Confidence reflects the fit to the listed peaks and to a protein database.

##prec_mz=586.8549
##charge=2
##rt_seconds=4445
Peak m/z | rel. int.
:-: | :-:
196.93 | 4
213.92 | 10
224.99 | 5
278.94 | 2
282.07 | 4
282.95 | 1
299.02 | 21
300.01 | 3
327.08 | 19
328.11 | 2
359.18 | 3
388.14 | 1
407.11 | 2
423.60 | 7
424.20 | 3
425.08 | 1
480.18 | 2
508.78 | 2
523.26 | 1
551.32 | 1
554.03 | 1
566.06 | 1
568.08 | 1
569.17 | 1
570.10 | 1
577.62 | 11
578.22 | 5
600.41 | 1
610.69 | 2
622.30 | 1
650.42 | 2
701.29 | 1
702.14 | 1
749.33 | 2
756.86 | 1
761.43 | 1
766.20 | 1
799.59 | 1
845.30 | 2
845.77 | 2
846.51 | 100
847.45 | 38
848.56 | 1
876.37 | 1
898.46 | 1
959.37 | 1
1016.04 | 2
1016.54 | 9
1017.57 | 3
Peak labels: 846.51: y_8, 847.45: y_8 13C, 299.02: a_4, 327.08: b_4, 577.62: precursor-H2O++, 213.92: b_3, 1016.54: y_10, 423.60: y_8++, 424.20: b_5, 1017.57: y_10 13C, 480.18: y_9++, 749.33: y_7, 425.08: b_5 13C
Assignment: GVGLPVVYLGAK, probability 99%
Molecular formula: C56H93N13O14
Precursor error: -1.1 ppm
Share of listed intensity explained: 78%
Bonds covered: 4 of 11
Precursor neutral mass: 1171.695 Da

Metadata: Organism(s): Rhizobium cf. leguminosarum. The sample: material: whole cell lysate; treatment: sulfoquinovose. The peptides result from digestion with trypsin. The instrument in this experiment was LTQ Orbitrap Elite; ions were fragmented by CID. Expect fragment mass errors of up to 0.5 m/z.